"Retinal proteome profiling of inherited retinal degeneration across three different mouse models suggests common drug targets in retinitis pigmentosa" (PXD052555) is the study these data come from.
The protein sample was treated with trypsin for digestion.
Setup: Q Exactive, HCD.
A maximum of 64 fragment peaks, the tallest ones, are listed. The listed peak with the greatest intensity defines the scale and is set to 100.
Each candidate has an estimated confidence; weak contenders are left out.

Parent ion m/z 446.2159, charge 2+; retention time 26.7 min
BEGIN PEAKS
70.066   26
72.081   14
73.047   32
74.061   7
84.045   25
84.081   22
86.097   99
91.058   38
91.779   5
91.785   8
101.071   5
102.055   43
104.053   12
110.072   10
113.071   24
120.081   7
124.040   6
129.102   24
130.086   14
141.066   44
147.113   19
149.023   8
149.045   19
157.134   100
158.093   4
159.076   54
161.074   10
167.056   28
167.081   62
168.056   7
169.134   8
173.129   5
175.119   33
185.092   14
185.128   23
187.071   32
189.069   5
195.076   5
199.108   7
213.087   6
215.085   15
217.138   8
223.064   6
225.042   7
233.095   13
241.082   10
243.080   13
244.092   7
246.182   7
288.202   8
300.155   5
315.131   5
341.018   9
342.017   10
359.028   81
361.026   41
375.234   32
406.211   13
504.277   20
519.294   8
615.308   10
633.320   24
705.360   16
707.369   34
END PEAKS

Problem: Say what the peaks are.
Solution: [(147.113, "y1"), (246.182, "y2"), (406.211, "y3"), (519.294, "y4"), (705.360, "y6"), (187.071, "b2"), (244.092, "b3"), (129.102, "y1-H2O"), (130.086, "y1-NH3"), (159.076, "a2"), (300.155, "int GEI"), (72.081, "imm V"), (84.045, "imm E-H2O"), (84.081, "imm K-NH3"), (86.097, "imm L/I"), (102.055, "imm E")]

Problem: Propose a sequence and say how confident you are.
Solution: GEGEIC[+57.0215]VK (prob. 99%)

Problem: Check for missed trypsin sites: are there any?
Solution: No, none.

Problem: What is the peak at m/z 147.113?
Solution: m/z 147.113, ion y1, the last residue (K), charge 1+.

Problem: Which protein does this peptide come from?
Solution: Long-chain-fatty-acid--CoA ligase 6 (Acsl6, Q91WC3), residues 504 to 511.